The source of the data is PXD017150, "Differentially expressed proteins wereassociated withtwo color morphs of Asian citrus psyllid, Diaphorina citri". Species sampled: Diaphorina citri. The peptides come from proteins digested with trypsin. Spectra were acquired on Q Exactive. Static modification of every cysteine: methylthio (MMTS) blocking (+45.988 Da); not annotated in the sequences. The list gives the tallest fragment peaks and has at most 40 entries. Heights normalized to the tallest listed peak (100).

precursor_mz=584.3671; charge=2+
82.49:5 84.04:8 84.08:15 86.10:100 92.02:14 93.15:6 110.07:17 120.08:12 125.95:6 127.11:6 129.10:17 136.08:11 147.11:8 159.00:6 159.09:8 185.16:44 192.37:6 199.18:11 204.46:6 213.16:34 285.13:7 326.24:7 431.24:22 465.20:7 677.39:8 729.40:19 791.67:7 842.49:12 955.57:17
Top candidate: LVLINAIHFK
Estimated confidence: high, 99%
Modifications: none
Calculated mass: 1166.7176 Da
Matched intensity: 74%
Bonds covered: 5 of 9
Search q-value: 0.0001
Measured neutral mass: 1166.720 Da
Order taken from the database: L1-V2, N5-I7, H8-F9
Ion assignments: {"y1 +K": 147.11, "y3 +HF": 431.24, "y6 +NAI": 729.40, "y7 +I": 842.49, "y8 +L": 955.57, "b2 +LV": 213.16, "b3 +L": 326.24, "y1-H2O": 129.10, "a2": 185.16, "int HF": 285.13, "immonium K-NH3": 84.08, "immonium L/I": 86.10, "immonium H": 110.07, "immonium F": 120.08}